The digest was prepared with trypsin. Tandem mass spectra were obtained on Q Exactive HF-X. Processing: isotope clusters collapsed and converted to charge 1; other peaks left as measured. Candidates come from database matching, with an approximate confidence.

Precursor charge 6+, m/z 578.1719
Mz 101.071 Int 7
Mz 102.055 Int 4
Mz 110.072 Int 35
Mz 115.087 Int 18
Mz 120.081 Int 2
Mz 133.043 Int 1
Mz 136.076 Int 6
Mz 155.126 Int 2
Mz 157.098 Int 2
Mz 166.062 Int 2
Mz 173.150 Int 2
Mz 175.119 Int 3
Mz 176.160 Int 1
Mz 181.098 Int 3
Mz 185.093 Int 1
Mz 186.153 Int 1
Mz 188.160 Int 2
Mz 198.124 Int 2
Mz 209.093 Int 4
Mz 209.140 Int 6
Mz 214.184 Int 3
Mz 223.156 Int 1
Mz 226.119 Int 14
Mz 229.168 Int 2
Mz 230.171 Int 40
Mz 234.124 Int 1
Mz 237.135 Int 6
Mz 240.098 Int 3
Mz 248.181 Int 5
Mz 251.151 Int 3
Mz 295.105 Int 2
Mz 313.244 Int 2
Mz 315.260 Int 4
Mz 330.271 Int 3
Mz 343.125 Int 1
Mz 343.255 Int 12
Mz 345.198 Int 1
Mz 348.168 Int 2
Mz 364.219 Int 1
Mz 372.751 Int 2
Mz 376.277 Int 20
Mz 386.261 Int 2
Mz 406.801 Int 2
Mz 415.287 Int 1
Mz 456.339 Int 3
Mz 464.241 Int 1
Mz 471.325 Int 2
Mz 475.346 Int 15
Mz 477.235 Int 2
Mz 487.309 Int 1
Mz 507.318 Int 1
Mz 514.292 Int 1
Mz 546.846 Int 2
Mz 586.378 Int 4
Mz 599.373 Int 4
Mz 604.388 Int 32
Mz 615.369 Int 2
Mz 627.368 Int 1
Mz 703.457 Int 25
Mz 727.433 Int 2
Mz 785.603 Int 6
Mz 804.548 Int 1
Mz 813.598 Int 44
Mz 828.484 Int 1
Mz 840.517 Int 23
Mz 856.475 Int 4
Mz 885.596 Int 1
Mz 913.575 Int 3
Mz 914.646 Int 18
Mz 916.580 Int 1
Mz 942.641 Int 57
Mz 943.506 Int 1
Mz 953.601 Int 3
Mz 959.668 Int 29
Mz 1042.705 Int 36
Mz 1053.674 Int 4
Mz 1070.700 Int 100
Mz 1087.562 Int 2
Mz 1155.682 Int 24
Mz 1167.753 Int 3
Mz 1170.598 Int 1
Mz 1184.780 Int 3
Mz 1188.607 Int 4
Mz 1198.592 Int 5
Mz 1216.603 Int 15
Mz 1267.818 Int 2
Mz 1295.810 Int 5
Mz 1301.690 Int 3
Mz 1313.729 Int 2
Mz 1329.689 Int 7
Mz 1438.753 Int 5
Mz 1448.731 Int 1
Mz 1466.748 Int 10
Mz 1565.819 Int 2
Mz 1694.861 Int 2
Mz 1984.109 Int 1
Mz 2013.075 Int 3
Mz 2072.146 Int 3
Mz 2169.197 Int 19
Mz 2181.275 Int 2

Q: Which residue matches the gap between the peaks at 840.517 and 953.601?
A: Gap 113.084: leucine or isoleucine (L/I), residue mass 113.084.

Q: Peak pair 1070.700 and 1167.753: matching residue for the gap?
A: For a gap of 97.053, the match is proline (P), with residue mass 97.053.

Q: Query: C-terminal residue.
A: K, lysine.

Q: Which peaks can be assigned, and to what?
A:
376.28 y1 +K(+229.16)
475.35 y2 +V
604.39 y3 +E
703.46 y4 +V
840.52 y5 +H
953.60 y6 +I
1313.73 y10
2072.15 y15
2169.20 y16 +P
343.26 b1 +(+229.16)-I
456.34 b2 +I
813.60 b3 +K(+229.16)
942.64 b4 +E
1070.70 b5 +Q
1167.75 b6 +P
1295.81 b7 +Q
586.38 y3-H2O
1053.67 b5-NH3
315.26 a1
785.60 a3
914.65 a4
1042.71 a5
1267.82 a7
157.10 internal PS-CO
185.09 internal PS
198.12 internal QP-CO
209.14 internal HV-CO
223.16 internal IH-CO
226.12 internal QP
237.14 internal HV
251.15 internal IH
415.29 internal GK(+229.16)
487.31 internal K(+229.16)E
599.37 internal PSGK(+229.16)
615.37 internal K(+229.16)EQ
727.43 internal PSGK(+229.16)Q
856.48 internal PSGK(+229.16)QE
101.07 immonium Q
102.06 immonium E
110.07 immonium H
230.17 cleaved tag

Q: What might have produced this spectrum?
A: (+229.16)-IIK(+229.16)EQPQPSGK(+229.16)QESGSEIHVEVK(+229.16)
Reliability: near certain

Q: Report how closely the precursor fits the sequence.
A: The calculated m/z comes out at 578.1716, for an error of +0.6 ppm.

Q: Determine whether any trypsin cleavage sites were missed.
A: Yes; the enzyme missed 2, after K3 and K11.